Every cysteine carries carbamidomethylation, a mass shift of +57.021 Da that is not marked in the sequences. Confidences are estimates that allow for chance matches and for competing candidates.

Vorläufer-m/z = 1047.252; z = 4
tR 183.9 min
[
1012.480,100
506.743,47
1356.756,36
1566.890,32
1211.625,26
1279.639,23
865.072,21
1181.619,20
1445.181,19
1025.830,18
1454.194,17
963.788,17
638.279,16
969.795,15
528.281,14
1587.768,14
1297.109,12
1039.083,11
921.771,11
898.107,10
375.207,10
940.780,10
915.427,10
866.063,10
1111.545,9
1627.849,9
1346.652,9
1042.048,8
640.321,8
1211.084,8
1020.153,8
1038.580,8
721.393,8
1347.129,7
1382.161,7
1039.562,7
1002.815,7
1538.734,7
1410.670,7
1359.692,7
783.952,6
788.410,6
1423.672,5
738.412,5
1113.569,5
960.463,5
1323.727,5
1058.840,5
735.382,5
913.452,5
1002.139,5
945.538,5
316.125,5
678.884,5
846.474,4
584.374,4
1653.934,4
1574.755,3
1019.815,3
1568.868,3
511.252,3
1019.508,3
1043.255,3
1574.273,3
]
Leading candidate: (pyro)-QSDELALVRQQLSDMRSHVEDGDVAGSPAVPPAEQDPMK 0.90
Molecular formula: C175H281N51O64S2
Theoretical neutral mass: 4184.9743 Da
Intensity explained: 57%
Protein: Ribosome-binding protein 1 (Rrbp1, Q99PL5)
Protein positions: 1446-1484
Species: Mus musculus
Residues the ladder does not order: Q1-D21, G22-D23, P32-D36, P37-K39
Interpreted peaks: 375.207 -> y3, 915.427 -> y8, 1012.480 -> y9, 506.743 -> y9^2, 1111.545 -> y10, 1279.639 -> y12, 640.321 -> y12^2, 1423.672 -> y14, 1211.084 -> b21^2, 1297.109 -> b23^2, 865.072 -> b23^3, 1346.652 -> b24^2, 898.107 -> b24^3, 1382.161 -> b25^2, 921.771 -> b25^3, 1410.670 -> b26^2, 940.780 -> b26^3, 1454.194 -> b27^2, 969.795 -> b27^3, 1002.139 -> b28^3, 1025.830 -> b29^3, 1587.768 -> b30^2, 1058.840 -> b30^3, 788.410 -> y16-H2O^2, 1445.181 -> b27-H2O^2, 638.279 -> int(PPAEQD)

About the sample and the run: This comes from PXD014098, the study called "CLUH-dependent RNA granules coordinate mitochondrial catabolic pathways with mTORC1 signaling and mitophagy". The sample analysed here came from Mus musculus. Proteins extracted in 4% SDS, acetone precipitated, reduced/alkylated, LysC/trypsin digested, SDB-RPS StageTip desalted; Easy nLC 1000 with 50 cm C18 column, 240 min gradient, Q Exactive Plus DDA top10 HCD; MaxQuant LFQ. Sample conditions: material: primary hepatocytes; genotype: liver-specific Cluh knockout. Protein cleavage by trypsin. Fragmentation was done with HCD.